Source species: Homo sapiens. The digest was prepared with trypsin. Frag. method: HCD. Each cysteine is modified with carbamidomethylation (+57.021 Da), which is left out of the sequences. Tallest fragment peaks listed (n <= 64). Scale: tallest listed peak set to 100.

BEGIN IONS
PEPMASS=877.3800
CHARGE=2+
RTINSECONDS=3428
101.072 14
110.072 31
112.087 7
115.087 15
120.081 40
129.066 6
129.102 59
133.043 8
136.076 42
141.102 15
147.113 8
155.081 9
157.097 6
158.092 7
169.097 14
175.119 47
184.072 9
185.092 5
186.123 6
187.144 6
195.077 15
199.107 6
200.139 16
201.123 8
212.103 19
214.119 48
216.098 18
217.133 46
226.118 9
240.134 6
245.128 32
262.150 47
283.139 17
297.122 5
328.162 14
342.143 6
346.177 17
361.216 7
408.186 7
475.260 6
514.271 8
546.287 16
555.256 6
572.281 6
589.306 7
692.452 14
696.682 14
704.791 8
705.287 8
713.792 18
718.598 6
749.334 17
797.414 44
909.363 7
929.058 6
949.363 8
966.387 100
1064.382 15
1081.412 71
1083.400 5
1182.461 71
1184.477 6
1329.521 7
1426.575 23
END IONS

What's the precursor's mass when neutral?
(m/z − 1.00728) × 2 = 1752.745 Da.

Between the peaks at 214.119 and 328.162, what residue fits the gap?
Observed difference: 114.043. Matching residue: asparagine (N). Residue mass: 114.043.

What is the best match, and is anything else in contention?
1. GGVNPFTN[Deamidated]GCCNNVSR, probability 0.90

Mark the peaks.
175.119: y1 +R, 262.150: y2 +S, 361.216: y3 +V, 475.260: y4 +N, 589.306: y5 +N, 749.334: y6 +C, 909.363: y7 +C, 966.387: y8 +G, 1081.412: y9 +N[Deamidated], 1182.461: y10 +T, 1329.521: y11 +F, 1426.575: y12 +P, 713.792: y12++, 214.119: b3 +GGV, 328.162: b4 +N, 572.281: b6 +PF, 158.092: y1-NH3, 949.363: y8-NH3, 1064.382: y9-NH3, 704.791: y12-H2O++, 705.287: y12-NH3++, 408.186: b5-NH3, 555.256: b6-NH3, 186.123: a3, 129.102: int GV-CO, 157.097: int GV, 212.103: int NP, 217.133: int PF-CO, 245.128: int PF, 346.177: int PFT, 112.087: imm(R-NH3), 120.081: imm(F), 133.043: imm(C(cam))

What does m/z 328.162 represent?
That's b4 at m/z 328.162, in other words the first 4 residues (GGVN), charge 1+.

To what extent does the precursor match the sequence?
theoretical_mz=877.3727; error=+8.3 ppm.

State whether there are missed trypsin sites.
No missed sites.